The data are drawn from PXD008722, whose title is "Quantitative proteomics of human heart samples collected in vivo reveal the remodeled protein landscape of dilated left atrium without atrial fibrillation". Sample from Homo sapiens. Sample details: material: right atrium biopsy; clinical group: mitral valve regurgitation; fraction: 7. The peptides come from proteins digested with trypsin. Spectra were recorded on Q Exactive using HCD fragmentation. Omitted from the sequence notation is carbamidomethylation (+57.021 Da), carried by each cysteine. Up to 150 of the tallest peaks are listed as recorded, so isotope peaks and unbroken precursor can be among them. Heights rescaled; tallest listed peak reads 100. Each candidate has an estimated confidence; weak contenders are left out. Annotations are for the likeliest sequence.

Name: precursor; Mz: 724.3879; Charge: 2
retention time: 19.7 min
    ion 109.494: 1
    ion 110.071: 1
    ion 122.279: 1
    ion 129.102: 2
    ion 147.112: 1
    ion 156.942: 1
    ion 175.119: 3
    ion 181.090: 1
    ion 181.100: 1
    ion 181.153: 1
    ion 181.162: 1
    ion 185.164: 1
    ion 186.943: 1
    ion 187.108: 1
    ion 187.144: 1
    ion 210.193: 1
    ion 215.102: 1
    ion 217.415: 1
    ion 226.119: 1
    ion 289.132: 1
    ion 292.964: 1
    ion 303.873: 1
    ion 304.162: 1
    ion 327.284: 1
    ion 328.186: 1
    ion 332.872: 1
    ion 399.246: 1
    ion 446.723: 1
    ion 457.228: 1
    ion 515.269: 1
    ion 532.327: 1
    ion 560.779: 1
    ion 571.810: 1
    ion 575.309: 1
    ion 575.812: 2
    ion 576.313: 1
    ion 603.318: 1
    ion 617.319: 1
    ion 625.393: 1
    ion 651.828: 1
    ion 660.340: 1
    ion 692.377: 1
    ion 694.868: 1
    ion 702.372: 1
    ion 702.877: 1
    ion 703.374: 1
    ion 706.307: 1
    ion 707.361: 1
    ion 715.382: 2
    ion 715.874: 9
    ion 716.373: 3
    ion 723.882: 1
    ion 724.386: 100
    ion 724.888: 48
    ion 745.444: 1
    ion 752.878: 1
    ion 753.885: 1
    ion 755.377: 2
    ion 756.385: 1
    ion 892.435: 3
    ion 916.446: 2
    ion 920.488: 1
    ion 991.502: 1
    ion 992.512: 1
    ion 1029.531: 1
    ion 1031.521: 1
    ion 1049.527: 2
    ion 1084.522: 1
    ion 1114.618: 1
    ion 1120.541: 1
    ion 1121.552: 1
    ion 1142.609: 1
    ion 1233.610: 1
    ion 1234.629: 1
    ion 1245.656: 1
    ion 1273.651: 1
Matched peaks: 175.119 [y1], 532.327 [y4], 920.488 [y8], 1049.527 [y9], 603.318 [y10²⁺], 660.340 [y11²⁺], 399.246 [b3], 916.446 [b8], 1029.531 [b9], 515.269 [b9²⁺], 1142.609 [b10], 571.810 [b10²⁺], 1273.651 [b11], 289.132 [y2-NH3], 1031.521 [y9-H2O], 651.828 [y11-NH3²⁺], 226.119 [b2-NH3], 1114.618 [a10], 1245.656 [a11], 715.382 [p-H2O²⁺], 715.874 [p-NH3²⁺], 724.386 [p²⁺], 716.373 [p-NH3²⁺ 13C], 724.888 [p²⁺ 13C]
Rank 1: KNRETASELLMR
Assignment confidence: 0.99
Other contenders: nothing close
Formula: C59H106N20O20S | Calculated mass: 1446.7613 Da | Error: -0.0 ppm | Cleavages seen: 8 of 11 | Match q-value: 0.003 | Protein match: Spectrin beta chain, non-erythrocytic 1 (SPTBN1, Q01082) | Position in protein: 1259-1270 | Measured neutral mass: 1446.761 Da